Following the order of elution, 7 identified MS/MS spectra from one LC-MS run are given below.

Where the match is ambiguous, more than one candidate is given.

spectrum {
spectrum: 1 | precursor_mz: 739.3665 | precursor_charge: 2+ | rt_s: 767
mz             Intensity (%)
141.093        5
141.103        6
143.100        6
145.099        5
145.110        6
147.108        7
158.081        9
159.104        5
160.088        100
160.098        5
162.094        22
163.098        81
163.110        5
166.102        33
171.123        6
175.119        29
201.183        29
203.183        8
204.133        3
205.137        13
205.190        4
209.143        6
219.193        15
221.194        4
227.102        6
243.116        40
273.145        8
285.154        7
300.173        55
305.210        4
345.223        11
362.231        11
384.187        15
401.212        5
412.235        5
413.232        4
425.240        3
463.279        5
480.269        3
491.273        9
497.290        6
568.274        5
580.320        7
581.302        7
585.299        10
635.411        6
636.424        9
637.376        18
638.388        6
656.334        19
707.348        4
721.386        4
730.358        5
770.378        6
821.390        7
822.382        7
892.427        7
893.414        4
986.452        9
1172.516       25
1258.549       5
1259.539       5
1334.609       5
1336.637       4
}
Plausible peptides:
1. (+304.21)-GESENAPSPER picked at isotope +1 (99%)
Calculated monoisotopic mass: 1475.7159 Da
Explained intensity: 19%
Backbone bonds with an ion: 7 of 10
Marked peaks: y1 (175.119), cleaved tag (305.210), b1 (362.231), y3-NH3 (384.187), y3 (401.212), a2 (463.279), b2 (491.273), y5-NH3 (568.274), y5 (585.299), y6 (656.334), b4 (707.348), p-NH3++ (730.358), y7 (770.378), b5 (821.390), b6 (892.427), y9 (986.452)

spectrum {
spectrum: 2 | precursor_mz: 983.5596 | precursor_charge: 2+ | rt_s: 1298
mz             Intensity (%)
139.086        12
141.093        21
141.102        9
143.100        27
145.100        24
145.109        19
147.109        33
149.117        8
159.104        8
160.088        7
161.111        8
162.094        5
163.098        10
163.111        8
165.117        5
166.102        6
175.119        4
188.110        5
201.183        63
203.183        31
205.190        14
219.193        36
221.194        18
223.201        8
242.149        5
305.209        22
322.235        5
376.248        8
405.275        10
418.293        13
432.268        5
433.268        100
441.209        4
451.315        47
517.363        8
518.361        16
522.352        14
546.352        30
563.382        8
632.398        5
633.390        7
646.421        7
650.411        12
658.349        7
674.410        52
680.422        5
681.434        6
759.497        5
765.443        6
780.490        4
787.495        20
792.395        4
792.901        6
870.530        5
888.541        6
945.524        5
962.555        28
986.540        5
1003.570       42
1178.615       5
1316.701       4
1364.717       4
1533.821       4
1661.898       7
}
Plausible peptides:
1. (+304.21)-QLQITDPTNQAK(+304.21) picked at isotope +1 (85%)
2. (+304.21)-QLQITDPTN(+0.98)QAK(+304.21) (10%)
Calculated monoisotopic mass: 1964.1152 Da
Explained intensity: 48%
Backbone bonds with an ion: 9 of 11
Marked peaks, assuming the first: int LQ (242.149), cleaved tag (305.209), a1 (405.275), b1 (433.268), int PTNQ (441.209), y1 (451.315), a2 (518.361), y2 (522.352), b2 (546.352), y3-H2O (632.398), y3-NH3 (633.390), a3 (646.421), y3 (650.411), b3 (674.410), a4 (759.497), b4 (787.495), b5-H2O (870.530), b5 (888.541), y6-NH3 (945.524), y6 (962.555), b6-NH3 (986.540), b6 (1003.570), y8 (1178.615)

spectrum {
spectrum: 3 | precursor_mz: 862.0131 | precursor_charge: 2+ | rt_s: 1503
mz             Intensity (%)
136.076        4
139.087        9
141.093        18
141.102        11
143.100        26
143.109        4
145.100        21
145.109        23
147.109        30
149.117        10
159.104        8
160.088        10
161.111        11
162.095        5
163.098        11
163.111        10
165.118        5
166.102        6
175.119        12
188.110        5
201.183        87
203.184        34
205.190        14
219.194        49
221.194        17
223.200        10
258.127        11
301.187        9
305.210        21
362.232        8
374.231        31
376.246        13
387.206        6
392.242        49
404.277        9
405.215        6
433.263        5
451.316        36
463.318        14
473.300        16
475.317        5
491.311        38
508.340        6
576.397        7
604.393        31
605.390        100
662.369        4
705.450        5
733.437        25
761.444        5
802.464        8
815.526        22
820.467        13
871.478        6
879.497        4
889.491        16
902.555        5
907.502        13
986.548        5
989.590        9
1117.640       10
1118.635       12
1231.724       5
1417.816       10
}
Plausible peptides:
1. (+304.21)-SVLESSPLPGK(+304.21) picked at isotope +1 (99%)
Calculated monoisotopic mass: 1721.0185 Da
Explained intensity: 44%
Backbone bonds with an ion: 9 of 10
Marked peaks: cleaved tag (305.210), b1 (392.242), y1 (451.316), a2 (463.318), b2-H2O (473.300), b2 (491.311), y2 (508.340), a3 (576.397), b3 (604.393), y3 (605.390), b4 (733.437), b5-H2O (802.464), y5 (815.526), b5 (820.467), b6-H2O (889.491), y6 (902.555), b6 (907.502), b7-H2O (986.548), y7 (989.590), b8 (1117.640), y8 (1118.635), y9 (1231.724)

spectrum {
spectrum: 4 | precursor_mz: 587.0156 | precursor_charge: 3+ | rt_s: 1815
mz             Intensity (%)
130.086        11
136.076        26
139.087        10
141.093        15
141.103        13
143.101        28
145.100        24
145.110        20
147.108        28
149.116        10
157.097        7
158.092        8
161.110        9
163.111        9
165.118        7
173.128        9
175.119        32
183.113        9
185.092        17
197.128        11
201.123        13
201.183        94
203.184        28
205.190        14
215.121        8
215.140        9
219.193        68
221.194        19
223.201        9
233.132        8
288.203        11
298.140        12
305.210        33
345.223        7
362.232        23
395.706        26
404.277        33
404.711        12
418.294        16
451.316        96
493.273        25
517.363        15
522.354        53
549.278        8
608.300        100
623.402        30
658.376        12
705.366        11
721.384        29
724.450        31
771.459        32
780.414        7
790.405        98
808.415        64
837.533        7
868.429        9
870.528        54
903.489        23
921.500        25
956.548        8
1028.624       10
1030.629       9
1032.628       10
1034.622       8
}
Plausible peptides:
1. (+304.21)-GMDISIITTAK(+304.21) picked at isotope +1 (99%)
Calculated monoisotopic mass: 1757.0218 Da
Explained intensity: 42%
Backbone bonds with an ion: 10 of 10
Marked peaks: cleaved tag (305.210), b1 (362.232), y1 (451.316), b2 (493.273), y2 (522.354), b3 (608.300), y3 (623.402), b4 (721.384), y4 (724.450), b5-H2O (790.405), b5 (808.415), y5 (837.533), b6-H2O (903.489), b6 (921.500)

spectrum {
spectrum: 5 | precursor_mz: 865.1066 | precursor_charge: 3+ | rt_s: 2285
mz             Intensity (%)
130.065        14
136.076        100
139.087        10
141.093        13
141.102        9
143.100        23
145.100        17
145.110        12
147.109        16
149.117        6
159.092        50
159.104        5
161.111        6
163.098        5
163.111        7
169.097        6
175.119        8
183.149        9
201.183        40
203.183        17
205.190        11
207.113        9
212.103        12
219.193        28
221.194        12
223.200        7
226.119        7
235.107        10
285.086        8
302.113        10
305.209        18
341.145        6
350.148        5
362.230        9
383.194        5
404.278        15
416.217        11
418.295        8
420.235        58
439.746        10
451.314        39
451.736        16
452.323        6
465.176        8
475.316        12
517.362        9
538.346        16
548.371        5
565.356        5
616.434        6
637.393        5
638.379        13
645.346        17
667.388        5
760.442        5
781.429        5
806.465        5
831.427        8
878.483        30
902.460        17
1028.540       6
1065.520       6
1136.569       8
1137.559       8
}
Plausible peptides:
1. (+304.21)-DPQWAYAYWDIPNESK(+304.21) picked at isotope +2 (99%)
Calculated monoisotopic mass: 2590.2954 Da
Explained intensity: 51%
Backbone bonds with an ion: 11 of 15
Marked peaks: imm. Y (136.076), imm. W (159.092), int AY-CO (207.113), int PN (212.103), int PQ (226.119), int AY (235.107), int WD (302.113), cleaved tag (305.209), int PNE (341.145), int YW (350.148), b1 (420.235), y5++ (439.746), y1 (451.314), int YWD (465.176), y2 (538.346), b3 (645.346), y3 (667.388), y4 (781.429), b4 (831.427), y5 (878.483), b5 (902.460), b6 (1065.520), b7 (1136.569)

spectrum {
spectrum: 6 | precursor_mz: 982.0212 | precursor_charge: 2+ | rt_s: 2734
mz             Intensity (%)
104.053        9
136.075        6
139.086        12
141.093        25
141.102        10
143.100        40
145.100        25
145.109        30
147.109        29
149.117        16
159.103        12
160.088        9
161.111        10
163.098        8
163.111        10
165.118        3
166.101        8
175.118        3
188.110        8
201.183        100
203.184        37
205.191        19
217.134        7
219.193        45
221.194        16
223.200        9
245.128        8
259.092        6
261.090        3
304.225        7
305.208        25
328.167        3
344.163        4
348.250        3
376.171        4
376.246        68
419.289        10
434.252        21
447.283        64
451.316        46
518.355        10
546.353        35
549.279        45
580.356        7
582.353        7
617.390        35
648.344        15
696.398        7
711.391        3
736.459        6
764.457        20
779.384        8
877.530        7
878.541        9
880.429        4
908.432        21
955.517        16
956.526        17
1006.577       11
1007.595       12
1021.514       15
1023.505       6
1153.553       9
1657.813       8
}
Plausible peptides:
1. (+304.21)-EDVMELMLNMK(+304.21) picked at isotope +2 (99%)
Calculated monoisotopic mass: 1960.0293 Da
Explained intensity: 20%
Backbone bonds with an ion: 9 of 10
Marked peaks: imm. M (104.053), cleaved tag (305.208), b1 (434.252), y1 (451.316), b2 (549.279), y2 (582.353), b3 (648.344), y3 (696.398), b4 (779.384), a5 (880.429), b5 (908.432), b6 (1021.514)

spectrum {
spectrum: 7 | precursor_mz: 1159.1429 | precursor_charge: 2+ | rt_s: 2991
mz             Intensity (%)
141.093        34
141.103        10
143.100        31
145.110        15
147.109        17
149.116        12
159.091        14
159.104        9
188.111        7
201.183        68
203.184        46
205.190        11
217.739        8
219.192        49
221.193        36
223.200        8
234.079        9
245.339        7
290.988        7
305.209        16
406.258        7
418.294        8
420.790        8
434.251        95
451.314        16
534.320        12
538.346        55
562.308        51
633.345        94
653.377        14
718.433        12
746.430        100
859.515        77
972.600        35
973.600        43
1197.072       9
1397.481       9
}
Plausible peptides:
1. (+304.21)-EQALILWFEEVDSK(+304.21) picked at isotope +2 (99%)
Calculated monoisotopic mass: 2314.2670 Da
Explained intensity: 61%
Backbone bonds with an ion: 9 of 13
Marked peaks: imm. W (159.091), cleaved tag (305.209), a1 (406.258), b1 (434.251), y1 (451.314), a2 (534.320), y2 (538.346), b2 (562.308), b3 (633.345), y3 (653.377), a4 (718.433), b4 (746.430), b5 (859.515), b6 (972.600), b6 isotope (973.600)

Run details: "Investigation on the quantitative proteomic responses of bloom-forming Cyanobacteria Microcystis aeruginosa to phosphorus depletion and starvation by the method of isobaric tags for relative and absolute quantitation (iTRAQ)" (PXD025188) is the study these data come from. The biological material was derived from Microcystis aeruginosa. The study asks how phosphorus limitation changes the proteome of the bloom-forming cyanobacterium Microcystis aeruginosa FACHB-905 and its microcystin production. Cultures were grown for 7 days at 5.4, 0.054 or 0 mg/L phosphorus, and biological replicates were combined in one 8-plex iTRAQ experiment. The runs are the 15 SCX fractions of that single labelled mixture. Sample conditions: strain: FACHB-905; material: cells; medium: BG-11 with varied phosphorus; time: 7 days; mixed conditions: phosphorus 5.4 mg/L (2 replicates), 0.054 mg/L (3 replicates), 0 mg/L (3 replicates); fraction: SCX fraction 5. Enzyme used for proteolysis: trypsin. Instrument and fragmentation method: Q Exactive HF, HCD.